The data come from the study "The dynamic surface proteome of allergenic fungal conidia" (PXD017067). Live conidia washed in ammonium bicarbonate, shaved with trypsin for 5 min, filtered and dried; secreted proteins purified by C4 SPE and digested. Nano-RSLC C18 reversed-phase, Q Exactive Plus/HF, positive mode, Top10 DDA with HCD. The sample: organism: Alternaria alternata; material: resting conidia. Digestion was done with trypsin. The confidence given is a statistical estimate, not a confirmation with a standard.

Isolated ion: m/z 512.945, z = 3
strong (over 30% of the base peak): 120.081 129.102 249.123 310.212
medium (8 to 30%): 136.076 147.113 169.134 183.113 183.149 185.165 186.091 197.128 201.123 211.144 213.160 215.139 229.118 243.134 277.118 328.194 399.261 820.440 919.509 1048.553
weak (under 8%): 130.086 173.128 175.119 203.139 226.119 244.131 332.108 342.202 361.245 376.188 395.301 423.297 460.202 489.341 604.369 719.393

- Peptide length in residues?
  It has 13 residues.

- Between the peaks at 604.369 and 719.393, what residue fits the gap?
  The observed gap, 115.024, agrees with the residue mass of aspartate (D), 115.027.

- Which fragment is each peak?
  147.113 y1 +K, 361.245 y3 +TL, 489.341 y4 +K, 604.369 y5 +D, 719.393 y6 +D, 820.440 y7 +T, 919.509 y8 +V, 1048.553 y9 +E, 277.118 b2 +FE, 376.188 b3 +V, 129.102 y1-H2O, 130.086 y1-NH3, 249.123 a2, 173.128 int(VT-CO), 183.113 int(VT-H2O), 185.165 int(VI-CO), 197.128 int(TL-H2O), 201.123 int(VT), 213.160 int(VI), 215.139 int(TL), 229.118 int(EV), 243.134 int(IE), 244.131 int(DK), 332.108 int(TDD), 342.202 int(EVI), 460.202 int(TDDK), 120.081 F immonium

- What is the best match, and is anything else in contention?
  FEVIEVTDDKTLK
Chance of being right: 99%
Close rivals: nothing close

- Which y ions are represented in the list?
  y1, y3, y4, y5, y6, y7, y8 and y9.

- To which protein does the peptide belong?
  Pyruvate kinase (CC77DRAFT_60210, A0A177E495, Alternaria alternata), residues 173 to 185 (not unique: other genes encoding it, 1).

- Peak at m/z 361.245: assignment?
  The ion y3 gives the peak at m/z 361.245; it corresponds to the last 3 residues (TLK), charge 1+.

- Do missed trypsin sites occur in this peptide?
  1 in total, after K10.